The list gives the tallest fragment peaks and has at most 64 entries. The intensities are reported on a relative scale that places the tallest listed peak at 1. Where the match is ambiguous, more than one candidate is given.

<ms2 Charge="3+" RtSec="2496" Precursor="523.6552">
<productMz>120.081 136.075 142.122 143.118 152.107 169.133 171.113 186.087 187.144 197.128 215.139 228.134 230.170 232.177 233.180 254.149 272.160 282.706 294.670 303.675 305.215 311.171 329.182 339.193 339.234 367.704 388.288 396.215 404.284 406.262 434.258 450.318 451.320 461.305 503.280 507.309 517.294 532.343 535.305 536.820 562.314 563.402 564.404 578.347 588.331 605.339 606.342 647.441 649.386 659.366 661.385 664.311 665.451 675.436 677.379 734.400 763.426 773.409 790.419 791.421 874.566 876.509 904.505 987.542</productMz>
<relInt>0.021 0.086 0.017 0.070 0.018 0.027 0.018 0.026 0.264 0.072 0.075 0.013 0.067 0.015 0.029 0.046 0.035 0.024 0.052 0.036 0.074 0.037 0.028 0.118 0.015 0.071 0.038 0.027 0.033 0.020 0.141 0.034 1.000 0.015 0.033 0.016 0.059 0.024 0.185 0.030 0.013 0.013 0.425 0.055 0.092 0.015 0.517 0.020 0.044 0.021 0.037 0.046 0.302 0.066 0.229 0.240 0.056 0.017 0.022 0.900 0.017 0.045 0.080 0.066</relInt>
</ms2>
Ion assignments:
451.320  y1 +K[TMTpro]
564.404  y2 +L
282.706  y2^2+
665.451  y3 +T
434.258  b1 +[TMTpro]-E
535.305  b2 +T
606.342  b3 +A
677.379  b4 +A
734.400  b5 +G
791.421  b6 +G
904.505  b7 +L
647.441  y3-H2O
874.566  y6-H2O
517.294  b2-H2O
588.331  b3-H2O
659.366  b4-H2O
773.409  b6-H2O
987.542  b8-H2O
406.262  a1
507.309  a2
578.347  a3
649.386  a4
763.426  a6
876.509  a7
143.118  internal-GL-CO
171.113  internal-GL
186.087  internal-AGG
187.144  internal-LT-CO
197.128  internal-LT-H2O
215.139  internal-LT
228.134  internal-GGL
254.149  internal-GLT-H2O
272.160  internal-GLT
329.182  internal-GGLT
305.215  cleaved tag
Proposed sequence: [TMTpro]-ETAAGGLTLK[TMTpro] - 0.99
Molecular formula: C57[13C]14H123N13[15N]4O21 | Theoretical neutral mass: 1567.9431 Da | Error: +0.5 ppm | Backbone bonds with an ion: 9 of 9 | From protein: Symplekin (SYMPK, Q92797) | Protein's organism: Homo sapiens | Measured neutral mass: 1567.944 Da

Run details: The sample was taken from Homo sapiens. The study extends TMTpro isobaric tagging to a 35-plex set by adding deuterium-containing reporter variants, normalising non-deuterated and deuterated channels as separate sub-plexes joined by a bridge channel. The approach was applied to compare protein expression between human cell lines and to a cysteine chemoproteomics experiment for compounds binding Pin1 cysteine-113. Conditions of this sample: material: cells. Cleaved with trypsin. Fragmentation type: HCD.